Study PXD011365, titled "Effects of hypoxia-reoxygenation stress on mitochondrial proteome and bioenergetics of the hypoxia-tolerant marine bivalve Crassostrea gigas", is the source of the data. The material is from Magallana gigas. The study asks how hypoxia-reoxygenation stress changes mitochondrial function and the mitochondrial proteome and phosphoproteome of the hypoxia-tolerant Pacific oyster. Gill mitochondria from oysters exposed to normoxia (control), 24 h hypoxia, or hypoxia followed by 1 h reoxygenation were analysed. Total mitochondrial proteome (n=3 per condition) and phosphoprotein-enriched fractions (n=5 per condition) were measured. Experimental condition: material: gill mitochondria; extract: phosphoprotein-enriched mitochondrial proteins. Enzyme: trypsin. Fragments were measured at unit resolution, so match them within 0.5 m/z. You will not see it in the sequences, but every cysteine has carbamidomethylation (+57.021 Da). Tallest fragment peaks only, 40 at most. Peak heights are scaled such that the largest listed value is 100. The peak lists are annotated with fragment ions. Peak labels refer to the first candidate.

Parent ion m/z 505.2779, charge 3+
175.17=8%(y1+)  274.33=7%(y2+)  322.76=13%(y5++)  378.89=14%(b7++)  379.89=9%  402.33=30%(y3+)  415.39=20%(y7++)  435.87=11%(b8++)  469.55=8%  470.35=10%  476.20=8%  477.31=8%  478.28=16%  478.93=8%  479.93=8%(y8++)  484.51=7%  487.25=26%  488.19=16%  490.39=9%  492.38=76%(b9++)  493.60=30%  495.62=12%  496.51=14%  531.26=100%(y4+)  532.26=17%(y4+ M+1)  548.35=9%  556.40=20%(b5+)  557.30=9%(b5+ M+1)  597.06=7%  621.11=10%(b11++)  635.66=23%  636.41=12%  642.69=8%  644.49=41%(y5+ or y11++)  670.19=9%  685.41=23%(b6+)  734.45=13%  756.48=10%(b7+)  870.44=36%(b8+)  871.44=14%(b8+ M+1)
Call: IIDTLEANIEQVR
Certainty: very high, 99%
Close rivals: n/a
Mods: none
Chemical formula: C65H112N18O23
Mass error: -1.9 ppm
Bonds covered: 8 of 12